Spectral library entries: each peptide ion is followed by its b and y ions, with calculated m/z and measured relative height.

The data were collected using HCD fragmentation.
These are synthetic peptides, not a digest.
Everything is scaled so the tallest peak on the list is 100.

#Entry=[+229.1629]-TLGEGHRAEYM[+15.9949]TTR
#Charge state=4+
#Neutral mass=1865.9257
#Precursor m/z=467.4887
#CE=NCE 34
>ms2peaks
[175.119, 24] y1+
[189.111, 1] y3++
[262.628, 3] y4++
[276.167, 34] y2+
[327.521, 11] b7+++
[331.218, 66] b1+
[344.160, 4] y5++
[351.200, 6] b8+++
[377.214, 83] y3+
[394.214, 40] b9+++
[412.727, 3] b6++
[413.196, 18] y10+++
[444.302, 41] b2+
[448.568, 17] b10+++
[456.210, 3] y11+++
[475.218, 4] y12+++
[490.777, 13] b7++
[497.580, 9] b11+++
[501.323, 95] b3+
[522.251, 15] y8++
[524.250, 18] y4+
[526.296, 7] b8++
[590.817, 100] b9++
[619.291, 58] y10++
[630.366, 30] b4+
[672.349, 55] b10++
[683.812, 10] y11++
[712.323, 13] y12++
[745.867, 4] b11++

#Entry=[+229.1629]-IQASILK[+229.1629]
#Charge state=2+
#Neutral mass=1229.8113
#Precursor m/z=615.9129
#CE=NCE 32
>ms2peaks
[343.254, 100] b1+
[376.276, 70] y1+
[471.313, 64] b2+
[489.360, 61] y2+
[542.350, 37] b3+
[602.444, 23] y3+
[629.382, 43] b4+
[689.476, 54] y4+
[742.466, 45] b5+
[760.513, 57] y5+
[855.550, 39] b6+
[888.572, 99] y6+

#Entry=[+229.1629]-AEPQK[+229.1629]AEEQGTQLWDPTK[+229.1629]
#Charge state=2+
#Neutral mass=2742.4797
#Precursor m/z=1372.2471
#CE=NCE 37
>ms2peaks
[301.207, 5] b1+
[376.276, 18] y1+
[430.250, 12] b2+
[477.323, 4] y2+
[527.303, 1] b3+
[574.376, 100] y3+
[655.361, 2] b4+
[689.403, 10] y4+
[735.404, 1] b9++
[763.914, 1] b10++
[814.438, 2] b11++
[875.482, 5] y5+
[878.468, 7] b12++
[935.010, 5] b13++
[988.567, 3] y6+
[1012.619, 8] b5+
[1083.656, 4] b6+
[1085.563, 10] b15++
[1157.626, 6] y16++
[1212.699, 6] b7+
[1274.694, 2] y9+
[1341.741, 4] b8+
[1469.800, 2] b9+
[1526.822, 1] b10+
[1531.795, 1] y11+
[1755.928, 1] b12+
[1869.012, 2] b13+

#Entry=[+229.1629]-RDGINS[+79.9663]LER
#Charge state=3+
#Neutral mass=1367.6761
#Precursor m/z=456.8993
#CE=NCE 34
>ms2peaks
[175.119, 100] y1+
[193.639, 7] b1++
[251.153, 39] b2++
[279.664, 17] b3++
[304.162, 21] y2+
[336.206, 11] b4++
[386.271, 4] b1+
[393.227, 36] b5++
[417.246, 34] y3+
[558.320, 54] b3+
[597.789, 6] b8++
[671.404, 7] b4+